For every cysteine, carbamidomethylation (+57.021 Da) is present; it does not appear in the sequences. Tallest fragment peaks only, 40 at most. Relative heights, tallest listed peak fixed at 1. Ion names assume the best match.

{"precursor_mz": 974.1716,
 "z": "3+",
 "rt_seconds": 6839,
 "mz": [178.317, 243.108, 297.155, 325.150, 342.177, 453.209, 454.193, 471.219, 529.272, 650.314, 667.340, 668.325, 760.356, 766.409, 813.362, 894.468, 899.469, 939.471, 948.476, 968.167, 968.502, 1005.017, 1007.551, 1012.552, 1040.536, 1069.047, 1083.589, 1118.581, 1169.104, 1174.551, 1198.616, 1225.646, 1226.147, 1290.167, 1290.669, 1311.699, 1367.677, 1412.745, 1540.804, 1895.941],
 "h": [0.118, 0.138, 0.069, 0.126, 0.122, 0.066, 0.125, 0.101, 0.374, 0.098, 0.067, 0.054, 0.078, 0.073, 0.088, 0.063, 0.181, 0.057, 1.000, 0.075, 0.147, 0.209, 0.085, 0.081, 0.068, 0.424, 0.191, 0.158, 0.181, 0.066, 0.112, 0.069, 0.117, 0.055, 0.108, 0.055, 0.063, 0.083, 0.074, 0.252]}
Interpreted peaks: 529.272 = y5, 899.469 = y9, 1012.552 = y10, 1083.589 = y11, 1198.616 = y12, 1311.699 = y13, 1412.745 = y14, 1540.804 = y16, 1895.941 = y19, 948.476 = y19++, 1005.017 = y20++, 1040.536 = y21++, 1069.047 = y22++, 1118.581 = y23++, 1169.104 = y24++, 1225.646 = y25++, 1290.167 = y26++, 243.108 = b2, 342.177 = b3, 471.219 = b4, 939.471 = y19-H2O++, 325.150 = b3-NH3, 453.209 = b4-H2O, 454.193 = b4-NH3, 667.340 = b6-H2O, 668.325 = b6-NH3, 766.409 = b7-H2O, 894.468 = b9-H2O, 1007.551 = b10-H2O, 968.167 = precursor-H2O+++, 968.502 = precursor-NH3+++, 1226.147 = y25++ M+1, 1290.669 = y26++ M+1
Call: QNVELTVGAIPEEGATLDALGNAKPGAER (prob. 0.99)
PTMs: none
Elemental formula: C124H206N36O45
Monoisotopic mass: 2919.4938 Da
Error: -0.3 ppm
Intensity explained: 90%
Backbone bonds with an ion: 17 of 28
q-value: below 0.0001
Precursor neutral mass: 2919.493 Da

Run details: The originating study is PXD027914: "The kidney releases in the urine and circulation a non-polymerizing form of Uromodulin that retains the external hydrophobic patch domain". Conditions of this sample: organism: Homo sapiens; method: Orbitrap Fusion Lumos, trypsin digest, EThcD. Digestion protease: trypsin. Fragmented by HCD.